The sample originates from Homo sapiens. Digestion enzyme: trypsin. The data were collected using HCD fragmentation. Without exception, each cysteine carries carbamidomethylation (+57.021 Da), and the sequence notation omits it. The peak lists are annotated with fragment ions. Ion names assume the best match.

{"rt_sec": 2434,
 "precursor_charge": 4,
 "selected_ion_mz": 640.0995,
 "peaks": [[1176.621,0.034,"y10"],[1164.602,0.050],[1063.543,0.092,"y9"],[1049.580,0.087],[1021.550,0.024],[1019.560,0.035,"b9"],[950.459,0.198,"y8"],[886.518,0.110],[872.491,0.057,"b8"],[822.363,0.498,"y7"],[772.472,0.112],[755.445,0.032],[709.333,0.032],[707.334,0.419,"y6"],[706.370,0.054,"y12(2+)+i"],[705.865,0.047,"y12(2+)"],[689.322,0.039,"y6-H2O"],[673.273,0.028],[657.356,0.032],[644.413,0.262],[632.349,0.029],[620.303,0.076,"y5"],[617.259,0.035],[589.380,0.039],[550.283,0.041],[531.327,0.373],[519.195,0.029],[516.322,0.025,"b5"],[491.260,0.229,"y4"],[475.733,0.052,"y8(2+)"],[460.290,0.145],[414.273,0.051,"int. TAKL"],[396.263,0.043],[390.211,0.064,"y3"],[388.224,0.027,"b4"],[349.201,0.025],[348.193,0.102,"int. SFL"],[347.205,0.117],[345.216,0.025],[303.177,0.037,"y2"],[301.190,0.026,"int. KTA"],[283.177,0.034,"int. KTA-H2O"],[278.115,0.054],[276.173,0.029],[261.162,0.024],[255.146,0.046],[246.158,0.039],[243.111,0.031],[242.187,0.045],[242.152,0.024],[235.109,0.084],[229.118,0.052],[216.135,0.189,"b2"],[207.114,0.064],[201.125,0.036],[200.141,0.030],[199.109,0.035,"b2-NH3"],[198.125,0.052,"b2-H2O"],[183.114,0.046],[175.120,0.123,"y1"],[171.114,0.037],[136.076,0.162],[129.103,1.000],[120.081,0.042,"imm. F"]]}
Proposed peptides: {"SKTAKLQDFKSFLLKDSETSQR": 0.99}
Molecular formula: C112H185N31O37
Precursor mass error: +5.5 ppm
Bonds covered: 16 of 21
Protein: Serine hydroxymethyltransferase, mitochondrial (SHMT2, P34897)
Taxon: Homo sapiens
Observed mass: 2556.369 Da
Looks chimeric with: IDYNQLALTAR (2+), giving 229.118 b2 | 246.158 y2 | 347.205 y3 | 460.290 y4 | 531.327 y5 | 644.413 y6 | 772.472 y7 | 886.518 y8 | 1049.580 y9 | 1164.602 y10